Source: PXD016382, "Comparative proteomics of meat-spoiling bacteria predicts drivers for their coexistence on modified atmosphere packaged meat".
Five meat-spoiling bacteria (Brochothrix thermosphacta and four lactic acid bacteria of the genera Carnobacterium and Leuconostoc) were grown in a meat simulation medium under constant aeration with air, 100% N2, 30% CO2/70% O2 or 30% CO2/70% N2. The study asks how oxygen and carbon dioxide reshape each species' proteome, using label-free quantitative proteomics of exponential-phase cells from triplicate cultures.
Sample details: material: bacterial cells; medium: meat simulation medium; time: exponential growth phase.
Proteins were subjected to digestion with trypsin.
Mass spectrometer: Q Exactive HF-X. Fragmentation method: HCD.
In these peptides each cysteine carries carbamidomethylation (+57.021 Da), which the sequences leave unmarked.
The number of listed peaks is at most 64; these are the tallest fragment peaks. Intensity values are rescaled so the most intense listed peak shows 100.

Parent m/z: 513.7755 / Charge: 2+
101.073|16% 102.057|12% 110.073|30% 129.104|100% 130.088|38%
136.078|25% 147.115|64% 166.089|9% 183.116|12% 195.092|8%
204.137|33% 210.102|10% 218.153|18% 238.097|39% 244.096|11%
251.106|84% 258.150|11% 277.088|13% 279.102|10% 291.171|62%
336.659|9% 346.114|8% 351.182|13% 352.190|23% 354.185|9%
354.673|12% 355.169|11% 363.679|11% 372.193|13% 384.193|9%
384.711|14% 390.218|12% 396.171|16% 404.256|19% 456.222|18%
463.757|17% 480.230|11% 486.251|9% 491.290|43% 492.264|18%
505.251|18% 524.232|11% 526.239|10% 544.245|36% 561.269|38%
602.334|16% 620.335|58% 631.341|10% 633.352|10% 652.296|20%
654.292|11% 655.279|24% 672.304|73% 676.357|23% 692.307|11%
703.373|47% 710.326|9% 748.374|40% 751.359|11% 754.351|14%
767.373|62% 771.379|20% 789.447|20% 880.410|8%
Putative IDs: {"[Carbamyl]-GHIEETVAK": "80%"}
Measured neutral mass: 1025.536 Da
Peak identities: immonium E 102.057, immonium H 110.073, y1-18 129.104, y1-17 130.088, y1 147.115, a2 210.102, y2 218.153, b2 238.097, b3 351.182, y8^2+ 463.757, b4 480.230, y6 676.357, b6-18 692.307, b6 710.326, y7 789.447